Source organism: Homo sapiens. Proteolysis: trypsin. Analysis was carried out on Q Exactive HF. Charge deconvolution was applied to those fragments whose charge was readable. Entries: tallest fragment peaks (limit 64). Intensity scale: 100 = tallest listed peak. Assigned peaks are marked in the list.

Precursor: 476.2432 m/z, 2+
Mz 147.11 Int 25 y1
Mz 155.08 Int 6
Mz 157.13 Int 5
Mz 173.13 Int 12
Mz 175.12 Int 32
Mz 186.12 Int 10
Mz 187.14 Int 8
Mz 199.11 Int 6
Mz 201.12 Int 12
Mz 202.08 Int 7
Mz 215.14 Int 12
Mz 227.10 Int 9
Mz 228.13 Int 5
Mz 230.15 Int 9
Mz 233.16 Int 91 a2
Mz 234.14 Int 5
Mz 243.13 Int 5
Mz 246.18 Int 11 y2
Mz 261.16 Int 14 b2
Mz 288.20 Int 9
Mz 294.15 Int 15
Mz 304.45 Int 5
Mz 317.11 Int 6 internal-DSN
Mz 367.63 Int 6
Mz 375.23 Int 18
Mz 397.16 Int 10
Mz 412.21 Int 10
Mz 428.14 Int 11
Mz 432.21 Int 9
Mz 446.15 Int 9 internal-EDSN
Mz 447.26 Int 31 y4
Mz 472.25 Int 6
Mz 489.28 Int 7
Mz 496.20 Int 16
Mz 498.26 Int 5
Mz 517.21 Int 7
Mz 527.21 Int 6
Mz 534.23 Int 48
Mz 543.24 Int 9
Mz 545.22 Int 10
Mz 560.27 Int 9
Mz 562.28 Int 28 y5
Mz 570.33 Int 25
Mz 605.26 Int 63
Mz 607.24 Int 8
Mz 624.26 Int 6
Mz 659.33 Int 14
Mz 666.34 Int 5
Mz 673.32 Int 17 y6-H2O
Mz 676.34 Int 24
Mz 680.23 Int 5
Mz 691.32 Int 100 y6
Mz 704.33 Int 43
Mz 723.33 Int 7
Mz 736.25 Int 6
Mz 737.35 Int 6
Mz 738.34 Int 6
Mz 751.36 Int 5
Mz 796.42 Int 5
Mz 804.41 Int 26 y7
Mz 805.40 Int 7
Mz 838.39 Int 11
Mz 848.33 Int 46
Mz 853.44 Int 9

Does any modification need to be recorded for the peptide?
No, nothing to report.

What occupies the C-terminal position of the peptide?
K (lysine).

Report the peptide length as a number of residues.
Number of residues: 8.

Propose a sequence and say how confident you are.
FLEDSNVK
Est. probability: 99%

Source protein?
Calmin (CLMN, Q96JQ2), residues 103 to 110.

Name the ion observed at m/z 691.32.
The identity of the m/z 691.32 peak is y6: the last 6 residues (EDSNVK), charge 1+.